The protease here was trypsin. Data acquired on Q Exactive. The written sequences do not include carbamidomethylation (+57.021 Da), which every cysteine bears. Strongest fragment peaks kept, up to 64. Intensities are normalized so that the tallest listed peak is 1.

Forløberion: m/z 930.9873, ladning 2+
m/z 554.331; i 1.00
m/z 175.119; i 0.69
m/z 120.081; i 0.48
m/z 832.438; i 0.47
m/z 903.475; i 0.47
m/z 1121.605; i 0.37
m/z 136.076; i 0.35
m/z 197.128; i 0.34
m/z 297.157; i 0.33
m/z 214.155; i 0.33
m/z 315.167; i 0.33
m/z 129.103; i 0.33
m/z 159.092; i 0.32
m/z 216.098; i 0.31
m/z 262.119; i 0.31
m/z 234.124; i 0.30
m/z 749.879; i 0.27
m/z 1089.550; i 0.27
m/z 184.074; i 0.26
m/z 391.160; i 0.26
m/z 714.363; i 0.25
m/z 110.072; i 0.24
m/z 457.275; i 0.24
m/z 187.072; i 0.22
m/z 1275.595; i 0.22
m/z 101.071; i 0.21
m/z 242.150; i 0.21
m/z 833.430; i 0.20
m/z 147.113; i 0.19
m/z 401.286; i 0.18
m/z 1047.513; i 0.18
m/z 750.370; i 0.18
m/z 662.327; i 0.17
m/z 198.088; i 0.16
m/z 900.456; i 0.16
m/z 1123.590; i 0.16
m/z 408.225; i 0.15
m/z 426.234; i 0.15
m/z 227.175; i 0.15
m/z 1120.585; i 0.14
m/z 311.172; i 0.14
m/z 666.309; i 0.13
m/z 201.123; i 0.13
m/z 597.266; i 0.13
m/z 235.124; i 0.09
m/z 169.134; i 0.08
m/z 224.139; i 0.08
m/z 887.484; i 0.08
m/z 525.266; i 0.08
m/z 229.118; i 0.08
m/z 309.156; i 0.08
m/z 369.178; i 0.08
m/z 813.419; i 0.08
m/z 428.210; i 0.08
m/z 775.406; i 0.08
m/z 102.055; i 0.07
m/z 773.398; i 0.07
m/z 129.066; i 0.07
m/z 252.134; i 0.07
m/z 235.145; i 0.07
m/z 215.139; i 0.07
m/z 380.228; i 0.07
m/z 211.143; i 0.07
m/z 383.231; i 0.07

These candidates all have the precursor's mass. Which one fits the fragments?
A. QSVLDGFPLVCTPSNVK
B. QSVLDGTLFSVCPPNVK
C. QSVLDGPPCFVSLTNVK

QSVLDGTLFSVCPPNVK, listed as B. Per candidate, the matched b and y ions number 3 for A, 9 for B and 3 for C.

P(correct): 0.90
Peak assignments:
- 554.33: y5
- 120.08: imm(F)
- 297.16: b3-H2O
- 315.17: b3
- 129.10: y1-H2O
- 216.10: b2
- 714.36: y6
- 457.28: y4
- 101.07: a1
- 147.11: y1
- 1047.51: y9
- 198.09: b2-H2O
- 900.46: y8
- 408.23: int PPNV
- 311.17: int PNV
- 525.27: b5-H2O
- 309.16: int PPN
- 813.42: y7